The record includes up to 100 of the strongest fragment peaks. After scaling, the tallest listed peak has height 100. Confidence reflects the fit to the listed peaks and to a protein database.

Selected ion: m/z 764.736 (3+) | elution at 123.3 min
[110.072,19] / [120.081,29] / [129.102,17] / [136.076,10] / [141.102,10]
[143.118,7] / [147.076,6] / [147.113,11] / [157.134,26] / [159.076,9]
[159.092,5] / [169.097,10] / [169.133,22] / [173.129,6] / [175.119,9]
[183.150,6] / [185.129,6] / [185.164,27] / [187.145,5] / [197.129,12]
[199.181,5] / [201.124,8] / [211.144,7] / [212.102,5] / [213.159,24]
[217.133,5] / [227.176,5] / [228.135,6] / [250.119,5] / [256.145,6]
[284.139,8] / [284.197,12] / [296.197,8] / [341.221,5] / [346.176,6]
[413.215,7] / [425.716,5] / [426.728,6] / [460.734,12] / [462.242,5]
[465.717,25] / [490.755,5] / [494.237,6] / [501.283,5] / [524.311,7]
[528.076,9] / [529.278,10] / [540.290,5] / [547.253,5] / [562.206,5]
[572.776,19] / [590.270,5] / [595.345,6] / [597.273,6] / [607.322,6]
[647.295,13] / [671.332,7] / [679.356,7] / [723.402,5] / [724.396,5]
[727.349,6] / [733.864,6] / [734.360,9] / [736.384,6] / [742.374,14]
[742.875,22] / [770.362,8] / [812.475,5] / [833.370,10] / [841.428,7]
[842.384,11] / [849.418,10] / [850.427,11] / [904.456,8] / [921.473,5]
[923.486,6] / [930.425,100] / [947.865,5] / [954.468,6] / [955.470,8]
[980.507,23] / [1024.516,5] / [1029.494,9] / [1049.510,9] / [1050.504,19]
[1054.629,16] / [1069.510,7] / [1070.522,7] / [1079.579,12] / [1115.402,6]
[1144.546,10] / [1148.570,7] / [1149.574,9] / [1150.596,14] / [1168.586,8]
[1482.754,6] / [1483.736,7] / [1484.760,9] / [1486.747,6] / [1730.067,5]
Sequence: PAELLAQEAGVALVPWGC(cam)PGTR, strong
Mods: carbamidomethylation on C18 | Explained intensity: 30% | Backbone bonds with an ion: 14 of 21 | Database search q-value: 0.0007 | Protein: Retinal guanylyl cyclase 1 (GUCY2D, P55203) | Observed mass: 2291.186 Da | Order not shown by the fragments: P1-A2, E3-L5, E8-A9, C18-T21
Matched peaks:
m/z 175.12: y(1)+ +R
m/z 590.27: y(5)+
m/z 647.30: y(6)+ +G
m/z 833.37: y(7)+ +W
m/z 930.43: y(8)+ +P
m/z 465.72: y(8)++
m/z 1029.49: y(9)+ +V
m/z 849.42: y(16)++
m/z 169.10: b(2)+ +PA
m/z 524.31: b(5)+ +ELL
m/z 595.35: b(6)+ +A
m/z 723.40: b(7)+ +Q
m/z 923.49: b(9)+ +EA
m/z 980.51: b(10)+ +G
m/z 1079.58: b(11)+ +V
m/z 1150.60: b(12)+ +A
m/z 413.22: y(4)-NH3+
m/z 141.10: a(2)+
m/z 228.14: AGV internal
m/z 284.20: VAL internal
m/z 341.22: GVAL internal
m/z 159.09: immonium W

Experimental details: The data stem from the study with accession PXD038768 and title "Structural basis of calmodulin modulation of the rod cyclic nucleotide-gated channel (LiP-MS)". The sample under study is from Bos taurus. Experimental condition: material: rod outer segment membranes. Cleavage enzyme: trypsin. The mass spectrometer used was Orbitrap Exploris 480, with HCD as the fragmentation method.